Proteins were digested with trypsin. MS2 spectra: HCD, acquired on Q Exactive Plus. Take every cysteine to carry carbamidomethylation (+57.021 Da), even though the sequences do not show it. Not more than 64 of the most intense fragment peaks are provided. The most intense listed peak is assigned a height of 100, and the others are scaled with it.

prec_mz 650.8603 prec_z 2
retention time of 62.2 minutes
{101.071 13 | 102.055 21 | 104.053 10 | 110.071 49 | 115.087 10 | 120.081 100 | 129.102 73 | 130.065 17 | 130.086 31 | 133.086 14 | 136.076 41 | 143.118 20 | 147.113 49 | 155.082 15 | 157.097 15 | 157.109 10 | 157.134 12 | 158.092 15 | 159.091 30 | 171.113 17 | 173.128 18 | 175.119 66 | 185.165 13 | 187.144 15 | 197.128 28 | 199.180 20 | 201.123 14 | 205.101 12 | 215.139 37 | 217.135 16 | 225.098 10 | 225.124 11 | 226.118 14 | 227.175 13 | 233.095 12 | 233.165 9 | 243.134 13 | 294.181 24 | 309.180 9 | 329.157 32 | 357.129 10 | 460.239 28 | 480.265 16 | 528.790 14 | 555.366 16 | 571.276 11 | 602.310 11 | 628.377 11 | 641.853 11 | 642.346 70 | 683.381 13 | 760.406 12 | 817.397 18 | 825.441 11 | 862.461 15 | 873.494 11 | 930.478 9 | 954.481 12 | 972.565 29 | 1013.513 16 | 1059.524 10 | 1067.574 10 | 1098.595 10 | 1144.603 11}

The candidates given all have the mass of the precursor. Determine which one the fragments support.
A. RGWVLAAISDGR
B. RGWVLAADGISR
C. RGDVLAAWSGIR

Answer: C, RGDVLAAWSGIR.

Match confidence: secure, 99%
Peak labels: 157.11 -> y1-H2O, 158.09 -> y1-NH3, 159.09 -> W immonium, 175.12 -> y1, 329.16 -> b3, 641.85 -> p-H2O++, 642.35 -> p-NH3++, 683.38 -> b7, 760.41 -> y7, 873.49 -> y8, 972.57 -> y9, 1013.51 -> b10, 1144.60 -> y11